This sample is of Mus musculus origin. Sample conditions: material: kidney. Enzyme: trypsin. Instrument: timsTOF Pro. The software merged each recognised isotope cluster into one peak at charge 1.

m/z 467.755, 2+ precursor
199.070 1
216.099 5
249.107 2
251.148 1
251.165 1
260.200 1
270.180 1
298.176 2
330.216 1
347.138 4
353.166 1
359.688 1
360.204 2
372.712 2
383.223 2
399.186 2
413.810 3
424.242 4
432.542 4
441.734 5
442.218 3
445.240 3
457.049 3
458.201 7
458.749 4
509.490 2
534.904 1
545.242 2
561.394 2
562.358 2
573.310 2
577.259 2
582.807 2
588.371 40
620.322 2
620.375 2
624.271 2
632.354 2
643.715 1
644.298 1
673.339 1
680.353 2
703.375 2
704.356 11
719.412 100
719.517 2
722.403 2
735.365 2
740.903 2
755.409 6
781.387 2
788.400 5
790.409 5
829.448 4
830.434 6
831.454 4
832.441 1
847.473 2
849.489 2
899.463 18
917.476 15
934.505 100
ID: SQMK(+86.04)NIK (prob. 90%)
Chemical formula: C39H71N11O13S | Source protein: Asparagine--tRNA ligase, cytoplasmic (Nars1, Q8BP47) | Residues: 72-78 | Measured neutral mass: 933.495 Da
Fragment assignments: {"719.41": "y5", "934.51": "prec", "588.37": "y4", "830.43": "y6-17", "216.10": "b2", "788.40": "b6", "424.24": "y6^2", "458.75": "prec-18^2", "347.14": "b3", "847.47": "y6", "360.20": "y5^2", "573.31": "int MK(+86.04)NI", "199.07": "b2-17", "260.20": "y2"}